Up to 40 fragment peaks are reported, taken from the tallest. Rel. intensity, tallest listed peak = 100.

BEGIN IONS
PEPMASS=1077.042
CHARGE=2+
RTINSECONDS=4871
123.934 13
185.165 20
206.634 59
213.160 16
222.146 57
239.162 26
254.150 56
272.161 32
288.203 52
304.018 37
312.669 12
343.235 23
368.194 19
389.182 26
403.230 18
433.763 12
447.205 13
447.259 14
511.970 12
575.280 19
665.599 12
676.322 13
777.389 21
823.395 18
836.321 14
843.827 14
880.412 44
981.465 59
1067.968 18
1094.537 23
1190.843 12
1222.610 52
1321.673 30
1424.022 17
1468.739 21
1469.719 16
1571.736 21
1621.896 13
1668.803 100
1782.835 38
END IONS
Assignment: ASLVNPCFVQITGFTGDDLR
Estimated probability: 0.99
Alternative assignments: none close
Chemical formula: C95H149N25O30S
Calculated monoisotopic mass: 2152.0623 Da
Share of listed intensity explained: 59%
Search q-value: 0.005
Species: Homo sapiens
Precursor neutral mass: 2152.069 Da
Residues the ladder does not order: A1-L3, G16-D17, L19-R20
Fragment annotation:
  288.203 y2 +LR
  403.230 y3 +D
  575.280 y5 +GD
  676.322 y6 +T
  823.395 y7 +F
  880.412 y8 +G
  981.465 y9 +T
  1094.537 y10 +I
  1222.610 y11 +Q
  1321.673 y12 +V
  1468.739 y13 +F
  1571.736 y14 +C
  1668.803 y15 +P
  1782.835 y16 +N
  272.161 b3 +ASL
  254.150 b3-H2O
  185.165 LV-CO internal
  213.160 LV internal
  447.205 PCFV internal

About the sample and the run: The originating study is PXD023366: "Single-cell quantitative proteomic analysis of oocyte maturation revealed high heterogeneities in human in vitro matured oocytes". The sample material stems from Homo sapiens. Sample conditions: material: oocyte (single cell); time: germinal vesicle stage; treatment: none (immature). Digestion of the proteins employed trypsin. Fragmentation by HCD; spectra measured on Q Exactive HF.